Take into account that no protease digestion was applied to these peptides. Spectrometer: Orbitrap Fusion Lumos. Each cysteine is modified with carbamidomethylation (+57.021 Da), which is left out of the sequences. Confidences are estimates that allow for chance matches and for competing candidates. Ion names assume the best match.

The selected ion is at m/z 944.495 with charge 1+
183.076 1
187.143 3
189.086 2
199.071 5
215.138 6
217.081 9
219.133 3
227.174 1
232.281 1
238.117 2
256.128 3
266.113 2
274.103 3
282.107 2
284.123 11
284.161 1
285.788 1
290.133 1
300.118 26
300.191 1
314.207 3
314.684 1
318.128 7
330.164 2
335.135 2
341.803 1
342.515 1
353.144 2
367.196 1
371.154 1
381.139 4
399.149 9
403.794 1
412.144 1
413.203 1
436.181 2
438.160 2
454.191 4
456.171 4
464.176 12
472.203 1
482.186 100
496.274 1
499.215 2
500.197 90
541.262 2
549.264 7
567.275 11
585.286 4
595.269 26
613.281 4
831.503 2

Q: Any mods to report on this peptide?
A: Yes, the peptide has cyclisation to pyroglutamate on the N-terminus.

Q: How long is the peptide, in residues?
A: Length: 9 residues.

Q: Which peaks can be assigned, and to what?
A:
b2+: 183.076
int(TI-CO): 187.143
int(TD-CO): 189.086
int(TD-H2O): 199.071
int(TI): 215.138
int(TD): 217.081
y2+: 219.133
int(IL): 227.174
a3+: 256.128
b3+: 284.123
int(TDT-H2O): 300.118
y3-H2O+: 314.207
int(TDT): 318.128
int(DTI): 330.164
a4+: 371.154
b4-H2O+: 381.139
b4+: 399.149
a5+: 472.203
b5-H2O+: 482.186
b5+: 500.197
a6+: 585.286
b6-H2O+: 595.269
b6+: 613.281

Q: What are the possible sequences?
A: {"(pyro)-QATDTILTV": "99%"}